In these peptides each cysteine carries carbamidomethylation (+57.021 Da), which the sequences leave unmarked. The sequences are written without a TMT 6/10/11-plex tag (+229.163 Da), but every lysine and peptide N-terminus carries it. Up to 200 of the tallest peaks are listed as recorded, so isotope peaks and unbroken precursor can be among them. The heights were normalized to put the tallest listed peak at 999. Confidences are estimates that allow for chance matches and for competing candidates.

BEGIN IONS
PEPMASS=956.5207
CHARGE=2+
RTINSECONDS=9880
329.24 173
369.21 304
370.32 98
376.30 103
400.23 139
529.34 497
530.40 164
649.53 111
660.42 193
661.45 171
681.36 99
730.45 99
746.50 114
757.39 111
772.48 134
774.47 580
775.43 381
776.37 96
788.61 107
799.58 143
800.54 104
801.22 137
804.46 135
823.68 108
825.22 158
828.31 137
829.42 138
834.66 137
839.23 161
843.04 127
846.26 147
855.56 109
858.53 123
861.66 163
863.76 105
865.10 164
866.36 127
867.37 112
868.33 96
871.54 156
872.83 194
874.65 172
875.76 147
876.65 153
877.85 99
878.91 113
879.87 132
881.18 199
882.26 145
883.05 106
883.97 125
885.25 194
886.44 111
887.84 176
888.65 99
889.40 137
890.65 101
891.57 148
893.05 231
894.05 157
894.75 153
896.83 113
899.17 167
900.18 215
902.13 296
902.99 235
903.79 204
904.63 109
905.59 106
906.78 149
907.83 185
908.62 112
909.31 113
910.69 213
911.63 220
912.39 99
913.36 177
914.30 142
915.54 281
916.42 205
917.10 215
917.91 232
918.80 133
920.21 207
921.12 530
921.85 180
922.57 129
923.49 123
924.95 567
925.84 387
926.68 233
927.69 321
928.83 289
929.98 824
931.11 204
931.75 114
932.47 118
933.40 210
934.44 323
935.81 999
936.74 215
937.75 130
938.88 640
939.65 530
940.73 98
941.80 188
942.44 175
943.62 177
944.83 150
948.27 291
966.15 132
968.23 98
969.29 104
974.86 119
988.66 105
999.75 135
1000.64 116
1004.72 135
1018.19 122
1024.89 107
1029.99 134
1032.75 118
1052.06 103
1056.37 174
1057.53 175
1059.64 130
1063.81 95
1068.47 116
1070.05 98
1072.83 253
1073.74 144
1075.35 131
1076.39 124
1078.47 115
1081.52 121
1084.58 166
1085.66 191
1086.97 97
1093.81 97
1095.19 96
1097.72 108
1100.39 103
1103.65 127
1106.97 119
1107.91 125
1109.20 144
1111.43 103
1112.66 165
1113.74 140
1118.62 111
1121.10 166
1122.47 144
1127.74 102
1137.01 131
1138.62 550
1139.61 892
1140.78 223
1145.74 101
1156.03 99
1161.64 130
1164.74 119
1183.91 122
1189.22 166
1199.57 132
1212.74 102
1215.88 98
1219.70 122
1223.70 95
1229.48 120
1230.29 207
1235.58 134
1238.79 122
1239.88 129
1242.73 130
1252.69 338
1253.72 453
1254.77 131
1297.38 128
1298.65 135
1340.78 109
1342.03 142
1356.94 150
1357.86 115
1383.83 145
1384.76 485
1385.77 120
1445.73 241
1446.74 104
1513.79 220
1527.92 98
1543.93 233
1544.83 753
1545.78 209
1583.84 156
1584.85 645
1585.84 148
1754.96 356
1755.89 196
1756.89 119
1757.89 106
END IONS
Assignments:
m/z 329.24: b(1)
m/z 369.21: y(3)
m/z 370.32: y(3) M+1
m/z 400.23: b(2)
m/z 529.34: b(3)
m/z 530.40: b(3) M+1
m/z 660.42: b(4)
m/z 757.39: b(5)-NH3
m/z 774.47: b(5)
m/z 871.54: b(6)
m/z 927.69: y(8)
m/z 1084.58: b(8)
m/z 1138.62: y(10)
m/z 1252.69: y(11)
m/z 1383.83: y(12)
m/z 1583.84: y(14)
Peptide matches: {"VAEMNPNVNVFVPPR": "80%"}

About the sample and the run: Derived from Mus musculus. Proteins were digested with trypsin. The instrument in this experiment was Orbitrap Fusion Lumos; ions were fragmented by CID. Fragment m/z values are accurate only to about 0.5.